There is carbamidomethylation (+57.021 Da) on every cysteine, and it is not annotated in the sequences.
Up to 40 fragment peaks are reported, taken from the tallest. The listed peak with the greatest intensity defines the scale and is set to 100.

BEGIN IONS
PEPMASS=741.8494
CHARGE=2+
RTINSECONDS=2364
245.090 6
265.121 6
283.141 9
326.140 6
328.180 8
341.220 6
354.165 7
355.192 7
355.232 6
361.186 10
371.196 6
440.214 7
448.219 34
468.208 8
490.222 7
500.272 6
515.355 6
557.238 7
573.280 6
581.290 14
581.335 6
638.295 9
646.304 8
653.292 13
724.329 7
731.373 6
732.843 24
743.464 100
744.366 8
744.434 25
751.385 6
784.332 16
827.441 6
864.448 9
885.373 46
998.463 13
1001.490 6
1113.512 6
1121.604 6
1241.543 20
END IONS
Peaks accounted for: 885.373 y7; 732.843 p-H2O^2; 1241.543 y10; 784.332 y6; 581.290 b5-NH3; 998.463 y8; 653.292 y5; 361.186 y3; 468.208 b4-NH3; 354.165 b3-NH3; 490.222 y4; 371.196 b3
Match: QLENLTMYEGER
Match confidence: 99%
Formula: C62H99N17O23S
Theoretical neutral mass: 1481.6820 Da
Bonds covered: 8 of 11
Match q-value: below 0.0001
Order taken from the database: Q1-L2, G10-R12

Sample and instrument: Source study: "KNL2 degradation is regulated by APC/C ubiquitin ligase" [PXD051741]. The origin of the sample is Arabidopsis thaliana. Sample conditions: extract: IgG bead affinity purification, in-gel tryptic digest. Digest: trypsin. Spectra from maXis.